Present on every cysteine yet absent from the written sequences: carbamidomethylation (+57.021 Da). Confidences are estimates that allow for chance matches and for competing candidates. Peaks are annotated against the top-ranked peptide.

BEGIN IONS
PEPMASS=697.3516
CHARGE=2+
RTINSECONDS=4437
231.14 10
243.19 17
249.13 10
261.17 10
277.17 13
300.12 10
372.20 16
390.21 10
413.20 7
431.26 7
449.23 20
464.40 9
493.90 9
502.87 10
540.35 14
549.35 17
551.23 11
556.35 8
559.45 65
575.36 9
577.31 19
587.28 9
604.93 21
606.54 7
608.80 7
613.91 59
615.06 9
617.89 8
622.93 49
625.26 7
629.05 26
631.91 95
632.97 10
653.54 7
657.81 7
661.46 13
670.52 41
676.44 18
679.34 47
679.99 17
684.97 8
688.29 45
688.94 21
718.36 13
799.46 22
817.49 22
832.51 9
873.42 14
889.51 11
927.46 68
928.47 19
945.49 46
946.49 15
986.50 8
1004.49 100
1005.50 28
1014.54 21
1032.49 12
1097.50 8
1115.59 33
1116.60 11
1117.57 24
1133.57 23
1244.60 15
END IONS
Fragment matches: y2 at 261.17, y4 at 449.23, y5 at 577.31, y6 at 676.44, y7 at 832.51, y8 at 889.51, y9 at 1004.49, y9++ at 502.87, y10 at 1117.57, y10++ at 559.45, b2 at 277.17, b3 at 390.21, b6 at 718.36, b7 at 817.49, b8 at 945.49, b9 at 1032.49, b10 at 1133.57, b11++ at 631.91, y2-H2O at 243.19, y4-H2O at 431.26, y9-H2O at 986.50, b3-H2O at 372.20, b7-H2O at 799.46, b8-H2O at 927.46, b9-H2O at 1014.54, b10-H2O at 1115.59, b11-H2O at 1244.60, a2 at 249.13, p-H2O++ at 688.29, b8 13C at 946.49, y9 13C at 1005.50, b10-H2O 13C at 1116.60
Best match: EFLN[Deamidated]GRVQSTEL, almost certain
Modified residues: deamidation on N4; Chemical formula: C60H96N16O22; Mass error: +0.1 ppm; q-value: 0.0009; Protein match: Plasminogen (PLG, P00747)

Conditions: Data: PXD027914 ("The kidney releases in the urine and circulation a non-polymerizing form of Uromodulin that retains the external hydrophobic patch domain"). The sample is from Homo sapiens. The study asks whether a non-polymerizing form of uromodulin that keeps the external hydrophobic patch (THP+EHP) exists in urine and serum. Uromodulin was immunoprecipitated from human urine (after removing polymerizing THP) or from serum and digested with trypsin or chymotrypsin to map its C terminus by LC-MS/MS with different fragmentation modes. Conditions of this sample: method: Orbitrap Fusion Lumos, chymotrypsin digest, CID. Protease: chymotrypsin. Fragmented using CID. The fragment scans are low resolution (about ±0.5 m/z).